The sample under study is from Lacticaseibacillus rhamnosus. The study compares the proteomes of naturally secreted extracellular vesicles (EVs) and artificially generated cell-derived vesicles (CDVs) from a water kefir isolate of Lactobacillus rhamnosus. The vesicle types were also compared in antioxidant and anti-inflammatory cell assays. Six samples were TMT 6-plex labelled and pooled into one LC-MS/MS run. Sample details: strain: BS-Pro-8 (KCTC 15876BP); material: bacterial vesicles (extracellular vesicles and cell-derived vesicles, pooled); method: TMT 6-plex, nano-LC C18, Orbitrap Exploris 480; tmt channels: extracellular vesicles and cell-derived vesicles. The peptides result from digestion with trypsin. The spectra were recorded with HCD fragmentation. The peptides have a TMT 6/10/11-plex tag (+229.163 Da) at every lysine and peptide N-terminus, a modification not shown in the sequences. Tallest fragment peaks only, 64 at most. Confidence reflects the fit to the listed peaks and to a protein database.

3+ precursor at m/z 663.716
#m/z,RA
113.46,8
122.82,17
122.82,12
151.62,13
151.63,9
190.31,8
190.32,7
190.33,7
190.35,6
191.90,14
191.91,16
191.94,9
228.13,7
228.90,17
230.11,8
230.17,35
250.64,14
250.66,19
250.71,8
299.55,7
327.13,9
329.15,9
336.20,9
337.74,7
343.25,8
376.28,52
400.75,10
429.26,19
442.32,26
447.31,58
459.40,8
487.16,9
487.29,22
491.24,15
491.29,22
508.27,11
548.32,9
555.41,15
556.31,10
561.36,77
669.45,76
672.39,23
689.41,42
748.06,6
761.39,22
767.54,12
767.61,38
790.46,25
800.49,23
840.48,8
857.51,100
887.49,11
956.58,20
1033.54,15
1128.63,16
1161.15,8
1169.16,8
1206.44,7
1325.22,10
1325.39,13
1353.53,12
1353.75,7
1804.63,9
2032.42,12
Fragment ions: 376.28 (y1); 447.31 (y2); 561.36 (y3); 689.41 (y4); 790.46 (y5); 1033.54 (y8); 343.25 (b1); 442.32 (b2); 555.41 (b3); 669.45 (b4); 800.49 (b5); 857.51 (b6); 956.58 (b7); 1128.63 (b9); 672.39 (y4-NH3); 508.27 (y8-H2O^2); 840.48 (b6-NH3); 228.13 (internal LN); 230.11 (internal TQ); 329.15 (internal GVGD); 230.17 (intact tag)
Best hit: IVLNMGVGDATQNAK 0.99
Chemical formula: C80[13C]8H151N21[15N]2O26S
Calculated mass: 1988.1130 Da
Protein's organism: Lacticaseibacillus rhamnosus
Neutral mass: 1988.126 Da
Residues whose order the peaks leave open: G8-D9